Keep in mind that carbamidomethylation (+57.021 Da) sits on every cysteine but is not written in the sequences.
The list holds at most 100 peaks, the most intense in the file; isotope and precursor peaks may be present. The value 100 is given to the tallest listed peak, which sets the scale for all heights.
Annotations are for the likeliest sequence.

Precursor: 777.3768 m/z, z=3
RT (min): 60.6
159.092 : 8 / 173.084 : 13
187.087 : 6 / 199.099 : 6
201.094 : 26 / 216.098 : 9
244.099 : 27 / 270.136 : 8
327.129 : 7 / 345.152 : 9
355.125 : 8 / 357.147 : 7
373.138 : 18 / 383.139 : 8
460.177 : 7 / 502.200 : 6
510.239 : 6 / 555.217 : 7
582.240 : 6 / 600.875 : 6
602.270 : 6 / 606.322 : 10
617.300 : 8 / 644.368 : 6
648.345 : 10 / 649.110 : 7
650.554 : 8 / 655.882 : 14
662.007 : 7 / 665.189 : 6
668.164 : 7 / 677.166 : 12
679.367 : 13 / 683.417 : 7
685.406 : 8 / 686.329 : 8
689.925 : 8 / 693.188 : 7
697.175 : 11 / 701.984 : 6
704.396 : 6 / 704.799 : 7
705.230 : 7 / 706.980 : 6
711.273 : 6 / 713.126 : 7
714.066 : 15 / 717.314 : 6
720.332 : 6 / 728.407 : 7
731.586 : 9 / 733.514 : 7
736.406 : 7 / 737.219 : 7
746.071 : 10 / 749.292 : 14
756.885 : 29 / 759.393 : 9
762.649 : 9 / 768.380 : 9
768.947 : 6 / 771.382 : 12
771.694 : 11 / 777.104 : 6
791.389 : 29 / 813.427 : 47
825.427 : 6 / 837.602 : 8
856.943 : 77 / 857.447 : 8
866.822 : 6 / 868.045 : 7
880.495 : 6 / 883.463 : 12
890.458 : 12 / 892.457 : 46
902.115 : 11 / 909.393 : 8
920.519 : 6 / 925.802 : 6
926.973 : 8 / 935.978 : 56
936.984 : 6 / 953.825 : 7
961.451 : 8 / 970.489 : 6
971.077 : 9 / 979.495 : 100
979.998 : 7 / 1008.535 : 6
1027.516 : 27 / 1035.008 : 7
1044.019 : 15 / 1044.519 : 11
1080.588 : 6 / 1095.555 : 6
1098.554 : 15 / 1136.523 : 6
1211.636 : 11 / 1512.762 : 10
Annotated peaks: 791.389 y8; 890.458 y9 +V; 1027.516 y10 +H; 1098.554 y11 +A; 1211.636 y12 +L; 606.322 y12++; 1512.762 y15 +SDV; 756.885 y15++; 813.427 y16++ +L; 856.943 y17++ +S; 892.457 y18++ +A; 935.978 y19++ +S; 979.495 y20++ +S; 1044.019 y21++ +E; 373.138 b4; 883.463 y18-H2O++; 926.973 y19-H2O++; 970.489 y20-H2O++; 1035.008 y21-H2O++; 355.125 b4-H2O; 216.098 a3; 771.694 precursor-NH3+++; 857.447 y17++ isotope; 979.998 y20++ isotope; 1044.519 y21++ isotope
Shortlist:
#1 GDAESSASLSDVLAHVATNTEGAK	99%
Mass error: +2.2 ppm
From protein: AP-1 complex subunit gamma (TGME49_313670, A0A125YFF4)
Protein's organism: Toxoplasma gondii
Residues the ladder does not order: G1-A3, S10-V12, A17-K24

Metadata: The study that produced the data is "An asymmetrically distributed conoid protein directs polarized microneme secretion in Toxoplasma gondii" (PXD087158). The sample was sourced from Toxoplasma gondii ME49. Recorded for this sample: extract: streptavidin enrichment of biotinylated proteins, in-gel tryptic digest. The peptides result from digestion with trypsin.